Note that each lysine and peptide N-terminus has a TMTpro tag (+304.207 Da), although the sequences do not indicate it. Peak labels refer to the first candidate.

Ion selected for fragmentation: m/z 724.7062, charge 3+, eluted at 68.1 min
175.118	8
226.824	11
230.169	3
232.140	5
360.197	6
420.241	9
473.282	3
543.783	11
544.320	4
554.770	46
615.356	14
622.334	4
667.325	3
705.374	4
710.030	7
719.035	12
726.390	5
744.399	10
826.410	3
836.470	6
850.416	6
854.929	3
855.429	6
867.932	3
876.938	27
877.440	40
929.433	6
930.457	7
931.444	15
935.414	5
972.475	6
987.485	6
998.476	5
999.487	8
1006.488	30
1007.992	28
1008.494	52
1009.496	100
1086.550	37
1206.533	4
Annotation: 877.440: y17++ 13C; 1086.550: b7; 876.938: y17++; 615.356: y6; 719.035: prec-NH3+++; 543.783: y11++; 744.399: y7; 420.241: b1; 175.118: y1; 930.457: y9; 360.197: y3; 855.429: y8-H2O; 836.470: b5; 726.390: y7-H2O; 232.140: y2; 705.374: b4-H2O; 1206.533: y12-NH3; 622.334: b3; 544.320: y5; 867.932: y17-H2O++; 473.282: y4; 826.410: y16++
ID: DTTTIIDGVGEEAAIQGR plus a sodium ion in place of a proton (+21.982 Da), site not determined [very likely]
Measured neutral mass: 2171.097 Da

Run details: Proteins were digested with trypsin. Mass spectrometer: Orbitrap Fusion Lumos.